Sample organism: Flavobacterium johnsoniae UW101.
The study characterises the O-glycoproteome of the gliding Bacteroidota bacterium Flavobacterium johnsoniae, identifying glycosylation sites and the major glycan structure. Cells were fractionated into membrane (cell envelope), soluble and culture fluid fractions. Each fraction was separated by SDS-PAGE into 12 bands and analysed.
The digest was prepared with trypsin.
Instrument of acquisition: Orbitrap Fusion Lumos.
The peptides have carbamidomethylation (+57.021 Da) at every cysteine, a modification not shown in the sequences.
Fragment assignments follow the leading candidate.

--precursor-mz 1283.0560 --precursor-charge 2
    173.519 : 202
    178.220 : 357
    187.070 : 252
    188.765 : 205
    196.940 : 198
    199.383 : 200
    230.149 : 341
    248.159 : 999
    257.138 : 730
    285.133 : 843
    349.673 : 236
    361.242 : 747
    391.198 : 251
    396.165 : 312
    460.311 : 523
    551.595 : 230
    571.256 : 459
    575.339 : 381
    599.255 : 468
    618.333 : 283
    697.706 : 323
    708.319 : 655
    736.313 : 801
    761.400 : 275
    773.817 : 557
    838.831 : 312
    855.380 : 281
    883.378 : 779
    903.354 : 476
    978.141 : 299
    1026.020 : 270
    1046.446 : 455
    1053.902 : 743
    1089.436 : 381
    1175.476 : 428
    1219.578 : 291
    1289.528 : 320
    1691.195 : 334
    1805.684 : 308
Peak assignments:
- 248.159: y2 +TK
- 361.242: y3 +I
- 460.311: y4 +V
- 575.339: y5 +D
- 761.400: y7 +GE
- 285.133: b2 +HF
- 599.255: b5 +EGQ
- 736.313: b6 +H
- 883.378: b7 +F
- 1046.446: b8 +Y
- 1175.476: b9 +E
- 1289.528: b10 +N
- 773.817: b12++ +QE
- 230.149: y2-H2O
- 396.165: b3-H2O
- 257.138: a2
- 571.256: a5
- 708.319: a6
- 855.380: a7
- 187.070: internal EG
Peptide matches:
- HFEGQHFYENQEEEGEDVITK (confidence 0.99)
Monoisotopic mass: 2564.1092 Da; Intensity explained: 64%; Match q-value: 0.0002; Protein's organism: Flavobacterium johnsoniae; Order taken from the database: H1-F2, E3-Q5, Q11-E12, G15-E16, T20-K21